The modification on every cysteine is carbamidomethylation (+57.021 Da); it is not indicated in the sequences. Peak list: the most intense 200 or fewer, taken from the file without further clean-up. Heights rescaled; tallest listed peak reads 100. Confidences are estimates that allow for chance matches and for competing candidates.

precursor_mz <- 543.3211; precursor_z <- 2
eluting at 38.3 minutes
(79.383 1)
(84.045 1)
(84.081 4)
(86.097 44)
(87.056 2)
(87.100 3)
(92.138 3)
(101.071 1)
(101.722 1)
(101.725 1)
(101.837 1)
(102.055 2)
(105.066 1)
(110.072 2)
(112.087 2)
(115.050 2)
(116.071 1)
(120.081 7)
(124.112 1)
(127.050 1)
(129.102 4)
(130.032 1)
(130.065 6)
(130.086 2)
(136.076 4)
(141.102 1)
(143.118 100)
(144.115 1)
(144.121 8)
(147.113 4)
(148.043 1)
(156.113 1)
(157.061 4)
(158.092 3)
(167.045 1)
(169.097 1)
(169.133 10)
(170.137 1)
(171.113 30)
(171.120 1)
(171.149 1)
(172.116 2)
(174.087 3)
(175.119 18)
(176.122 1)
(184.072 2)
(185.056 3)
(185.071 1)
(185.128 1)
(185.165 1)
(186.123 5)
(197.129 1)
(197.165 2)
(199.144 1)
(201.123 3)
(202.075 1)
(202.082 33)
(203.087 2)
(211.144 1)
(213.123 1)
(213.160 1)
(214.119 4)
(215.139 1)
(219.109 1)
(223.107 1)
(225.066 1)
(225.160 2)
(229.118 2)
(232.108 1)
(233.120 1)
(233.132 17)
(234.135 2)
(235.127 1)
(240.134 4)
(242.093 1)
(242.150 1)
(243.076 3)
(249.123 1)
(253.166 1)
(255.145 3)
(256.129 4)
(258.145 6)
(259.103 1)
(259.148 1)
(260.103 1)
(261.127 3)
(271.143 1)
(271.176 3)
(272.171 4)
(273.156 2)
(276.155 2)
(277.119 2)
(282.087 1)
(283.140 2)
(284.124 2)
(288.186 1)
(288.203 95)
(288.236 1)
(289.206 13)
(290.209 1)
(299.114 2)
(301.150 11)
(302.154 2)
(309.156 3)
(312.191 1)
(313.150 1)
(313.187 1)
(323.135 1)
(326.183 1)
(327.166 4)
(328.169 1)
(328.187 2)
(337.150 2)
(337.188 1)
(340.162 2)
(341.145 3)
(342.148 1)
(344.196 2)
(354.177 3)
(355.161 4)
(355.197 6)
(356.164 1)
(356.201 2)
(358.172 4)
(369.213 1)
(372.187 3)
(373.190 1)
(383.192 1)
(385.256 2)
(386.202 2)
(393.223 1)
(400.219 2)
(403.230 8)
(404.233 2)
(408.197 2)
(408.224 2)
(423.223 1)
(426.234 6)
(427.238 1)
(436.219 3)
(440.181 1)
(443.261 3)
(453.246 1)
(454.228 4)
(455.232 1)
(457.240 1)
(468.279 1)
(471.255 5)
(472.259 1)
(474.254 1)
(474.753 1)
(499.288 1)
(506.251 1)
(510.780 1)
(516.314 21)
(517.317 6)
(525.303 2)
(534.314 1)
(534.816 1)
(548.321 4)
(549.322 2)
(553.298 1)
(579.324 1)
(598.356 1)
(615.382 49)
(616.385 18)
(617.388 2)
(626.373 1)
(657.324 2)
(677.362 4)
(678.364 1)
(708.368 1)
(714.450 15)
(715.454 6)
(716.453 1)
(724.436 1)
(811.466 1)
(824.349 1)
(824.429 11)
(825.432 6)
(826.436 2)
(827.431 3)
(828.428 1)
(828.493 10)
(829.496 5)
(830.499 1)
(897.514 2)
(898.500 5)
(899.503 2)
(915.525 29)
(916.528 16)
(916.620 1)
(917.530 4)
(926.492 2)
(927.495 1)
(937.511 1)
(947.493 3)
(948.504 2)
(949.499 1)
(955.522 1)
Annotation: 175.119 y1, 288.203 y2, 403.230 y3, 516.314 y4, 615.382 y5, 714.450 y6, 828.493 y7, 915.525 y8, 171.113 b2, 258.145 b3, 372.187 b4, 471.255 b5, 158.092 y1-NH3, 271.176 y2-NH3, 386.202 y3-NH3, 499.288 y4-NH3, 598.356 y5-NH3, 811.466 y7-NH3, 897.514 y8-H2O, 898.500 y8-NH3, 240.134 b3-H2O, 354.177 b4-H2O, 355.161 b4-NH3, 453.246 b5-H2O, 454.228 b5-NH3, 553.298 b6-NH3, 143.118 a2, 443.261 a5, 534.314 prec-H2O++, 171.149 int(VV-CO), 174.087 int(SN-CO), 184.072 int(SN-H2O), 185.165 int(VL-CO), 186.123 int(NV-CO), 199.144 int(VV), 201.123 int(IS), 202.082 int(SN), 213.160 int(VL), 214.119 int(NV), 229.118 int(LD), 283.140 int(SNV-H2O), 301.150 int(SNV), 313.187 int(NVV), 328.187 int(VLD), 400.219 int(SNVV), 86.097 imm L/I, 87.056 imm N, 112.087 imm R-NH3, 87.100 imm L/I 13C, 144.121 a2 13C, 172.116 b2 13C, 176.122 y1 13C, 203.087 int(SN) 13C, 259.148 b3 13C, 289.206 y2 13C, 290.209 y2 13C2, 302.154 int(SNV) 13C, 356.164 b4-NH3 13C, 373.190 b4 13C, 404.233 y3 13C, 455.232 b5-NH3 13C, 472.259 b5 13C, 517.317 y4 13C, 616.385 y5 13C, 617.388 y5 13C2, 715.454 y6 13C, 716.453 y6 13C2, 829.496 y7 13C, 830.499 y7 13C2, 899.503 y8-NH3 13C, 916.528 y8 13C, 917.530 y8 13C2
Ranking: {"GISNVVLDIR": "99%"}
Elemental formula: C47H84N14O15
Calculated mass: 1084.6241 Da
Precursor error: +3.3 ppm
Backbone bonds with an ion: 8 of 9
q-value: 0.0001
Source protein: Uroporphyrinogen decarboxylase (URO-D) domain-containing protein (TEPIRE1_0326, U4QKJ7)
Location: 224-233
Species: Tepidanaerobacter acetatoxydans
Measured neutral mass: 1084.628 Da
Order taken from the database: G1-I2
Probable co-eluting peptide: M[+15.9949]IFEYLPR, charge 2, m/z 542.78; its peaks: 261.127 b2, 272.171 y2, 385.256 y3, 408.197 b3, 548.321 y4, 677.362 y5, 824.429 y6, 937.511 y7

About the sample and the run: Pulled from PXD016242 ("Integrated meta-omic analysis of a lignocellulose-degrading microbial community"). Recorded for this sample: organism: SEM1b microbial consortium (Ruminiclostridium thermocellum, Coprothermobacter proteolyticus, Methanothermobacter thermautotrophicus and others); material: cells from culture; medium: spruce cellulose medium; time: 23 h. The protease used was trypsin. Recorded with HCD fragmentation (instrument: Q Exactive).